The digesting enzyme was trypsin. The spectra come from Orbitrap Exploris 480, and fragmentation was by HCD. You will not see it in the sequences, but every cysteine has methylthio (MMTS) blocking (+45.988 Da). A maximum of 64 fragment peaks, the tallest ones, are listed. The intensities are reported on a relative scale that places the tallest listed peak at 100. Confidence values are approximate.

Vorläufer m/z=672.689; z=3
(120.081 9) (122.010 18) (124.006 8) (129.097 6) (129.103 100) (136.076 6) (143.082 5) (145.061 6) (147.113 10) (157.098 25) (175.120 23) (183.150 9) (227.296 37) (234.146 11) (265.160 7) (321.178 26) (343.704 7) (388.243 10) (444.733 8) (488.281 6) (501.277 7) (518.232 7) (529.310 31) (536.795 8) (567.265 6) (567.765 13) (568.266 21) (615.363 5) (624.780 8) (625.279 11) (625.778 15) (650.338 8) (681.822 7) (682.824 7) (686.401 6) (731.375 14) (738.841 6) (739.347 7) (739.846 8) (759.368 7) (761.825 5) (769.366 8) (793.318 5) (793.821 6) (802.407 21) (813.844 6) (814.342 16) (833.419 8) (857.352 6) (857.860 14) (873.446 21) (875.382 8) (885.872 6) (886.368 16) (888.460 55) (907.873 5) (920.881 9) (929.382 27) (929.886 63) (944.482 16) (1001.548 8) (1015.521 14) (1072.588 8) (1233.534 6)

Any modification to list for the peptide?
No, there is none to report.

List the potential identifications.
RFPTLASDIAAAANEALER
Confidence: very high
Next best: none found

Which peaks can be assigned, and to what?
b8 (888.460), y1 (175.120), y8 (873.446), y7 (802.407), y9 (944.482), y10 (1015.521), y6 (731.375), immonium F (120.081), b9 (1001.548), b8 2+ (444.733), b10 (1072.588), b10 2+ (536.795), b9 2+ (501.277), b6 2+ (343.704), b6 (686.401), y4 (488.281), b5 (615.363)

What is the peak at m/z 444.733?
m/z 444.733 is labelled b8 2+, which refers to the first 8 residues (RFPTLASD), charge 2+.